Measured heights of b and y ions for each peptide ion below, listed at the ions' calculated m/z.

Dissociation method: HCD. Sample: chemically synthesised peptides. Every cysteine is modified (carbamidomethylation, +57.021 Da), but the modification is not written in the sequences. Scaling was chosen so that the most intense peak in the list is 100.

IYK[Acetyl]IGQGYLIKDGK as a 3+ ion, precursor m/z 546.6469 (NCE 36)
147.113=5[y1] 204.134=37[y2] 277.155=12[b2] 319.161=30[y3] 337.216=2[y6++] 373.216=1[b6++] 447.260=100[b3] 511.287=2[y9++]
539.798=11[y10++] 560.344=41[b4] 596.342=11[b10++] 617.366=2[b5] 673.424=28[y6] 681.393=8[y12++] 745.424=3[b6] 762.925=3[y13++]
802.446=6[b7] 836.488=11[y7] 893.509=35[y8] 1021.568=3[y9] 1078.589=40[y10] 1191.677=15[b10]

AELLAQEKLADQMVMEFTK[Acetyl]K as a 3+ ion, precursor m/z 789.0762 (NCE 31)
147.113=22[y1] 201.087=71[b2] 314.171=78[b3] 317.218=32[y2] 418.266=29[y3] 427.255=9[b4] 565.334=31[y4] 655.851=18[b12++]
694.377=44[y5] 825.417=100[y6] 924.486=64[y7] 969.987=30[y16++] 1026.529=22[y17++] 1055.526=18[y8] 1147.592=6[y19++] 1182.636=18[b11]
1183.585=7[y9] 1298.612=7[y10] 1310.695=6[b12] 1369.649=10[y11]

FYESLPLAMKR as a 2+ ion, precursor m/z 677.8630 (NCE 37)
175.119=21[y1] 303.214=3[y2] 311.139=23[b2] 358.218=7[y6++] 434.254=3[y3] 440.182=5[b3] 505.292=7[y4] 527.214=3[b4]
618.376=6[y5] 715.428=100[y6] 828.512=12[y7] 915.544=35[y8] 1044.587=39[y9] 1207.650=6[y10]